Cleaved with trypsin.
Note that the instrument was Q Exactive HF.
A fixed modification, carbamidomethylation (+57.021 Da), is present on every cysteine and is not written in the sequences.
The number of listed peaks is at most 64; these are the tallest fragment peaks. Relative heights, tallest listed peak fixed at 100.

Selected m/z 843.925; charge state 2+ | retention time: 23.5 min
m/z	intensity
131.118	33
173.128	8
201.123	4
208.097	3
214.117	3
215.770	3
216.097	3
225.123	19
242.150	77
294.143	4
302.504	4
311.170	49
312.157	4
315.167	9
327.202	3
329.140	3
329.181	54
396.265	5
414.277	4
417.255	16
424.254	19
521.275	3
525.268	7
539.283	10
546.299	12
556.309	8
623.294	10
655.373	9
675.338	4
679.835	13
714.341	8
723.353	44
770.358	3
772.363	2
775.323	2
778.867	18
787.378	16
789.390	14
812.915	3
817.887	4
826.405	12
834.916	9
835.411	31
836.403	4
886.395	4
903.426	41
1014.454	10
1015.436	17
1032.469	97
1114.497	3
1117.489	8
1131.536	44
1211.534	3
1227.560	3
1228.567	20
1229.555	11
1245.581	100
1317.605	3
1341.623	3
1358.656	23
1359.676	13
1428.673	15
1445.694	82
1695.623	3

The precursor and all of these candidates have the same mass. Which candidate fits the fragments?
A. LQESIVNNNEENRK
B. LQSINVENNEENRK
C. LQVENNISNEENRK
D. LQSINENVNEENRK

Chosen: B (LQSINVENNEENRK). b and y ions matched to peaks: 9 for A, 18 for B, 8 for C and 15 for D.

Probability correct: 0.99
Peaks accounted for:
m/z 173.128: SI-CO internal
m/z 201.123: SI internal
m/z 214.117: NV internal
m/z 216.097: QS internal
m/z 225.123: b2-NH3
m/z 242.150: b2
m/z 311.170: b3-H2O
m/z 312.157: b3-NH3
m/z 315.167: SIN internal
m/z 327.202: INV internal
m/z 329.181: b3
m/z 417.255: y3
m/z 424.254: b4-H2O
m/z 539.283: b5-NH3
m/z 546.299: y4
m/z 556.309: b5
m/z 623.294: y10^2+
m/z 655.373: b6
m/z 675.338: y5
m/z 679.835: y11^2+
m/z 714.341: y12-H2O^2+
m/z 723.353: y12^2+
m/z 772.363: y6-NH3
m/z 778.867: y13-NH3^2+
m/z 787.378: y13^2+
m/z 789.390: y6
m/z 834.916: precursor-H2O^2+
m/z 835.411: precursor-NH3^2+
m/z 886.395: y7-NH3
m/z 903.426: y7
m/z 1014.454: y8-H2O
m/z 1015.436: y8-NH3
m/z 1032.469: y8
m/z 1131.536: y9
m/z 1227.560: y10-H2O
m/z 1245.581: y10
m/z 1358.656: y11
m/z 1428.673: y12-NH3
m/z 1445.694: y12